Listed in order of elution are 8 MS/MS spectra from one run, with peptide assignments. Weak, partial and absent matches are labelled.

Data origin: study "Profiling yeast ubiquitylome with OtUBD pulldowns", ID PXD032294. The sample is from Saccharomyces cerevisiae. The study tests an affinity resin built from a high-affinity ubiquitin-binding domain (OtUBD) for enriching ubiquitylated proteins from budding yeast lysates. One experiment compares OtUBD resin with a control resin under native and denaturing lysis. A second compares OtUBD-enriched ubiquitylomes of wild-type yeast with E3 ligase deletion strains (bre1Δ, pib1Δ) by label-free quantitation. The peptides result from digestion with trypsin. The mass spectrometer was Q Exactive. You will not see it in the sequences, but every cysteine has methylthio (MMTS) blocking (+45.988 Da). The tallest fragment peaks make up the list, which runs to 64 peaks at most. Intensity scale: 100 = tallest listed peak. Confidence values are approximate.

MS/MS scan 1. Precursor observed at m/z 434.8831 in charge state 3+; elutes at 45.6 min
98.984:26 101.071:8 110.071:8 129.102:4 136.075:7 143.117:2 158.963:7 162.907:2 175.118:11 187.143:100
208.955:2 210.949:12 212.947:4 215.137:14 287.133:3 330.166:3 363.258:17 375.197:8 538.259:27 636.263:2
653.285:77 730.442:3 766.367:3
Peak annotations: none made
Rank 1: no reliable match

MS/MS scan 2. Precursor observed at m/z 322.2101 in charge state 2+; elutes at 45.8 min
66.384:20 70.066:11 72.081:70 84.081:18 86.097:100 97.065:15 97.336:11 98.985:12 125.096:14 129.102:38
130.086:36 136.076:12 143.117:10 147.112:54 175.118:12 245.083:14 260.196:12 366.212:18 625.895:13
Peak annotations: none made
Rank 1: unassigned

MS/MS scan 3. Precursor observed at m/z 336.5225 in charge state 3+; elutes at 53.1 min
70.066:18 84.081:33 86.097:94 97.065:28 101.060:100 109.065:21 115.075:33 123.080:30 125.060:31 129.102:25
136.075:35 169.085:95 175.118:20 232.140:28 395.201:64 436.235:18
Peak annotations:
175.118 y1
232.140 y2
395.201 y3
84.081 imm K-NH3
86.097 imm L/I
136.075 imm Y
Rank 1: KLEEIYGR
Confidence: medium, 75%
Could also be: other, very low, 25%

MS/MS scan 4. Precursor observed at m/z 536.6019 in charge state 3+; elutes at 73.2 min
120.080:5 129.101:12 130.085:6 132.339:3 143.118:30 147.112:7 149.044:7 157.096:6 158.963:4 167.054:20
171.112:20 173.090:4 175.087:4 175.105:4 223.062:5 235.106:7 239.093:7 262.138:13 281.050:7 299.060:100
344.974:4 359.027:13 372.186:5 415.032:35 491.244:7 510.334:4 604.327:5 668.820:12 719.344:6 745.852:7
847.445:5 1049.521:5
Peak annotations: none made
Rank 1: not identified

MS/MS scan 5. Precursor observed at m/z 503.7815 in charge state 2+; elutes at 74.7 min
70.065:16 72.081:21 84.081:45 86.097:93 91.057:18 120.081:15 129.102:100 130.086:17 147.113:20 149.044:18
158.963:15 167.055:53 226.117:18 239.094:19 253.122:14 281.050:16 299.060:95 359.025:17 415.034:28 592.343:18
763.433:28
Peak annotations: none made
Rank 1: unidentified

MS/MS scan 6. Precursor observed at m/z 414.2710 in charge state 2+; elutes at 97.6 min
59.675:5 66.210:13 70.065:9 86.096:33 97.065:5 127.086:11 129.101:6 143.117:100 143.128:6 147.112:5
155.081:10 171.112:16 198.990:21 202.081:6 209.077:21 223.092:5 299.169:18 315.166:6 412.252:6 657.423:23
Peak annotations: none made
Rank 1: no peptide assigned

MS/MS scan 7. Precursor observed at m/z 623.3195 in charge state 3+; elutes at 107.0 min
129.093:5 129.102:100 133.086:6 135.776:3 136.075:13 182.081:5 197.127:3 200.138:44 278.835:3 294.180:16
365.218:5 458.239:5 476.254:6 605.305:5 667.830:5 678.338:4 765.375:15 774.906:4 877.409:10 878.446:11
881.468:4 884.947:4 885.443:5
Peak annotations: none made
Rank 1: no peptide assigned

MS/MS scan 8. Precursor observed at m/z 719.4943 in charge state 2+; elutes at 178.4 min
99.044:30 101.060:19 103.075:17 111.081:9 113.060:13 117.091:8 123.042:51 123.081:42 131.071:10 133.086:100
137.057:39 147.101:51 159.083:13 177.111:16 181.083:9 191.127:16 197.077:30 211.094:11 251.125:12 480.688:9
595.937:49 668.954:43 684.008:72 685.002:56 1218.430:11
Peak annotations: none made
Rank 1: unidentified